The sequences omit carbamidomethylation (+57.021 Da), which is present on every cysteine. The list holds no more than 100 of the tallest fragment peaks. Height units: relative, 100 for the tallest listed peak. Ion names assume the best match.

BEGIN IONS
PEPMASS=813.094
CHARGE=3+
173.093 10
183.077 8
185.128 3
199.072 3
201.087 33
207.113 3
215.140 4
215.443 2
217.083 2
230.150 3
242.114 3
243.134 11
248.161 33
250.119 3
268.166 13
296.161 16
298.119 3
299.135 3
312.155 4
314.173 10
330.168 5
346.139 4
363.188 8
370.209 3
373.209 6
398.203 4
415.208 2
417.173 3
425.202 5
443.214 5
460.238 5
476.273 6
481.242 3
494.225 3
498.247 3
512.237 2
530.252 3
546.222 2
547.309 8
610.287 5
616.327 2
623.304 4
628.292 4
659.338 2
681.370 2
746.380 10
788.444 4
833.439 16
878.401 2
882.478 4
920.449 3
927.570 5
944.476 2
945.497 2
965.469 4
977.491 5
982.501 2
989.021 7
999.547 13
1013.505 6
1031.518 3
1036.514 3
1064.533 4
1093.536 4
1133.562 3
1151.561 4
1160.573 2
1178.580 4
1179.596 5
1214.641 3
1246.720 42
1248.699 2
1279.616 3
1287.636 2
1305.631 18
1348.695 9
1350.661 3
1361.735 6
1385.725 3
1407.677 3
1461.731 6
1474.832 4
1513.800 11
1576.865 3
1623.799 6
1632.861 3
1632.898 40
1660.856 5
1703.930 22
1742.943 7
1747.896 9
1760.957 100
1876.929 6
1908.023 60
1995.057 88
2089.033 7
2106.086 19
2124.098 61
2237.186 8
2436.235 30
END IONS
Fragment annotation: a2 (173.093), b2-18 (183.077), int(AI) (185.128), int(ES-18) (199.072), b2 (201.087), int(TI) (215.140), int(ES) (217.083), y2-18 (230.150), int(IE) (243.134), y2 (248.161), int(PVA) (268.166), b3-18 (296.161), int(IES-18) (312.155), b3 (314.173), int(IES) (330.168), y3 (363.188), b4-18 (425.202), b4 (443.214), y4 (476.273), b5-18 (512.237), b5 (530.252), y5 (547.309), y12(2+) (681.370), y14(2+) (788.444), y19-18(2+) (989.021), y11 (1246.720), y12 (1361.735), y13 (1474.832), y15 (1632.898), y16 (1703.930), y17-18 (1742.943), y17 (1760.957), y18 (1908.023), y19 (1995.057), y20-18 (2106.086), y20 (2124.098), y21 (2237.186)
Likeliest peptide: EAIESFGAGTIDYRPVAIALDTK
Estimated probability: 99%
Theoretical neutral mass: 2436.2537 Da
Explained intensity: 68%
Bonds covered: 15 of 22
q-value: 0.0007
Taxon: Danio rerio
Neutral mass: 2436.260 Da
Order not fixed by the main ion series: E1-A2, Y13-I18, T22-K23

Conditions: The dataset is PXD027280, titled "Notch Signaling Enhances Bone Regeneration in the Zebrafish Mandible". Species of origin: Danio rerio. Conditions of this sample: material: regenerating mandible tissue. The proteins underwent trypsin digestion. Measurements were performed with Q Exactive HF as the instrument. Where isotope peaks gave a fragment's charge, it was converted to its singly charged m/z.